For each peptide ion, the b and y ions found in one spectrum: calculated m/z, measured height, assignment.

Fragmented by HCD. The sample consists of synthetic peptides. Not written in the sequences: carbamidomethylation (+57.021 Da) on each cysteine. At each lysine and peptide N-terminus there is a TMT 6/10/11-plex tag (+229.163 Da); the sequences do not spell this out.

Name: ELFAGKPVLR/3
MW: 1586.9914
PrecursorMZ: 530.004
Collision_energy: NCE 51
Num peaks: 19
175.119 96 y1
288.203 10 y2
359.213 100 b1
472.297 71 b2
484.324 35 y4
485.324 11 y7²⁺
552.845 28 b6²⁺
558.858 2 y8²⁺
601.371 3 b7²⁺
615.400 1 y9²⁺
619.365 48 b3
690.402 19 b4
747.424 17 b5
841.582 1 y5
898.604 6 y6
969.641 7 y7
1116.709 4 y8
1201.734 2 b7
1229.793 1 y9

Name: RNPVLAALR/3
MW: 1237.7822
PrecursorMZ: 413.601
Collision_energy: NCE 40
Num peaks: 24
175.119 100 y1
193.639 62 b1²⁺
250.661 33 b2²⁺
272.184 3 y5²⁺
288.203 10 y2
299.187 27 b3²⁺
348.721 38 b4²⁺
359.240 17 y3
370.245 6 y7²⁺
386.271 14 b1
405.263 54 b5²⁺
430.277 54 y4
440.782 46 b6²⁺
476.301 11 b7²⁺
500.314 6 b2
543.361 84 y5
597.367 3 b3
642.430 13 y6
696.435 8 b4
739.482 27 y7
809.519 6 b5
853.525 10 y8
880.557 10 b6
951.594 3 b7

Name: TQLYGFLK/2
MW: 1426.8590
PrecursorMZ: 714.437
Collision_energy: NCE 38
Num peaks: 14
331.218 75 b1
376.276 100 y1
459.276 99 b2
489.360 39 y2
572.361 56 b3
636.428 16 y3
693.450 53 y4
735.424 30 b4
792.445 22 b5
856.513 39 y5
939.514 24 b6
969.597 15 y6
1052.598 11 b7
1097.656 9 y7

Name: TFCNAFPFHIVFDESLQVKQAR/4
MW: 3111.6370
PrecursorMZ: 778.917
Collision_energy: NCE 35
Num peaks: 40
175.119 14 y1
246.156 2 y2
331.218 6 b1
374.215 3 y3
478.286 11 b2
536.345 3 y7²⁺
579.861 10 y8²⁺
633.693 14 y14³⁺
638.317 12 b3
644.383 29 y9²⁺
676.326 22 b9²⁺
682.716 3 y15³⁺
701.896 13 y10²⁺
715.067 9 y16³⁺
731.473 5 y4
732.868 8 b10²⁺
752.360 34 b4
764.090 2 y17³⁺
775.430 49 y11²⁺
782.403 5 b11²⁺
823.397 73 b5
824.965 100 y12²⁺
830.541 4 y5
881.507 65 y13²⁺
913.450 2 b13²⁺
950.036 24 y14²⁺
958.600 6 y6
970.465 72 b6
1023.570 12 y15²⁺
1067.518 4 b7
1071.684 3 y7
1072.097 26 y16²⁺
1145.631 3 y17²⁺
1158.716 5 y8
1214.587 33 b8
1287.758 8 y9
1402.785 8 y10
1549.854 8 y11
1648.922 7 y12
1762.006 2 y13

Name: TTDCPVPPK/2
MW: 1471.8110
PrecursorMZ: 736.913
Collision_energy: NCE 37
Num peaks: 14
331.218 10 b1
376.276 42 y1
432.266 6 b2
473.328 20 y2
547.292 44 b3
570.381 100 y3
707.323 26 b4
766.502 6 y5
804.376 12 b5
903.444 36 b6
926.533 8 y6
1000.497 1 b7
1041.560 2 y7
1142.608 1 y8

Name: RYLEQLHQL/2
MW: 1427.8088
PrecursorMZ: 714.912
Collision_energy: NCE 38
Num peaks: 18
132.102 6 y1
260.160 16 y2
386.271 19 b1
396.234 22 b4²⁺
397.219 40 y3
460.264 92 b5²⁺
510.303 4 y4
516.806 74 b6²⁺
549.335 5 b2
585.335 100 b7²⁺
638.362 2 y5
649.364 44 b8²⁺
662.419 7 b3
767.405 2 y6
791.461 44 b4
919.520 66 b5
1032.604 72 b6
1169.663 23 b7

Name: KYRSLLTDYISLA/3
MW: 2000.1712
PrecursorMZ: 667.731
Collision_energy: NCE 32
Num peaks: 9
203.139 17 y2
290.171 4 y3
453.800 1 b3²⁺
610.400 3 b6²⁺
660.924 3 b7²⁺
718.437 100 b8²⁺
799.969 88 b9²⁺
856.511 27 b10²⁺
900.027 27 b11²⁺

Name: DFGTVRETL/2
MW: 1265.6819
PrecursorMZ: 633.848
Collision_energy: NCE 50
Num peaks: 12
132.102 17 y1
233.150 11 y2
345.197 100 b1
453.256 3 b6²⁺
492.266 29 b2
518.293 4 y4
549.287 61 b3
617.362 3 y5
650.335 45 b4
749.403 7 b5
775.431 2 y7
922.499 8 y8